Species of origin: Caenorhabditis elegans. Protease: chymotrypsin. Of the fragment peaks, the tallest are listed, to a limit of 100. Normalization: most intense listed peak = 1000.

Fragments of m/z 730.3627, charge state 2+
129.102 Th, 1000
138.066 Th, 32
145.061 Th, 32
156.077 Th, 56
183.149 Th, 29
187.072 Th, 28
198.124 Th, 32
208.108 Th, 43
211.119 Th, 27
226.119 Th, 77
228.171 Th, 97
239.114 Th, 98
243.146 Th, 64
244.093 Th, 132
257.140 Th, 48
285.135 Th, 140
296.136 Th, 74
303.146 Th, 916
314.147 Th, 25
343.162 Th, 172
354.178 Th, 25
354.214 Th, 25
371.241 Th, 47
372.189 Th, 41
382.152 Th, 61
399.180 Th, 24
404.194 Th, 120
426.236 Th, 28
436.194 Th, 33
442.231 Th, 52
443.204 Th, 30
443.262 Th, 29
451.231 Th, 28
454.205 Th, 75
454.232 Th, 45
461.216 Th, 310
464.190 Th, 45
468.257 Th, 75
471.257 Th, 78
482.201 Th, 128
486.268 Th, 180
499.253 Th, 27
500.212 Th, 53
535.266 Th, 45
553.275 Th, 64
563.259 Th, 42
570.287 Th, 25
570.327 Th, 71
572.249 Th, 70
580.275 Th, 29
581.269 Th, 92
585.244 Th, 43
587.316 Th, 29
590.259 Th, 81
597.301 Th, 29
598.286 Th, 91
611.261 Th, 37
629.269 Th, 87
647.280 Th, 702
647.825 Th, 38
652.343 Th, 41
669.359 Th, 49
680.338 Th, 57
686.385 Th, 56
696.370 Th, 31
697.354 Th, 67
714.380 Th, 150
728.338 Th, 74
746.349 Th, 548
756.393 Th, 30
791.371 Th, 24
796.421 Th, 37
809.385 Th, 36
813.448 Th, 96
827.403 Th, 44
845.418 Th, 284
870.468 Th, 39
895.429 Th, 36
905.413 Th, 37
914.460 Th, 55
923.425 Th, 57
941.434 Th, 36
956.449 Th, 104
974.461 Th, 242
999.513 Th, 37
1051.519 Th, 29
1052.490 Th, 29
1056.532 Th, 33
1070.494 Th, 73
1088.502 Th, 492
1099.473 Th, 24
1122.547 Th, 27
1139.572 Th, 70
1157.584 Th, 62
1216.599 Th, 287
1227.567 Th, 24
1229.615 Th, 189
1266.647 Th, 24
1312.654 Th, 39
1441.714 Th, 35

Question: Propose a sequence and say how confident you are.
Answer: SGVKNEVVGEGTHF
Confidence in the match: 99%

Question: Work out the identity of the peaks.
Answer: 145.061 -> b2; 187.072 -> int GE; 211.119 -> int TH-CO; 226.119 -> b3-H2O; 228.171 -> int VK; 239.114 -> int TH; 243.146 -> int KN; 244.093 -> int NE; 285.135 -> y2-H2O; 296.136 -> int GTH; 303.146 -> y2; 343.162 -> int NEV; 354.178 -> int KNE-H2O; 354.214 -> b4-H2O; 372.189 -> int KNE; 404.194 -> y3; 442.231 -> int NEVV; 443.204 -> y4-H2O; 461.216 -> y4; 468.257 -> b5-H2O; 471.257 -> int VKNE; 486.268 -> b5; 570.287 -> b12-H2O^2; 572.249 -> y5-H2O; 590.259 -> y5; 597.301 -> b6-H2O; 598.286 -> b6-NH3; 629.269 -> y6-H2O; 647.280 -> y6; 647.825 -> b13^2; 686.385 -> a7; 696.370 -> b7-H2O; 697.354 -> b7-NH3; 714.380 -> b7; 728.338 -> y7-H2O; 746.349 -> y7; 796.421 -> b8-NH3; 813.448 -> b8; 827.403 -> y8-H2O; 845.418 -> y8; 870.468 -> b9; 956.449 -> y9-H2O; 974.461 -> y9; 999.513 -> b10; 1056.532 -> b11; 1070.494 -> y10-H2O; 1088.502 -> y10; 1139.572 -> b12-H2O; 1157.584 -> b12; 1216.599 -> y11

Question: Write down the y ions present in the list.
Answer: y2, y3, y4, y5, y6, y7, y8, y9, y10 and y11.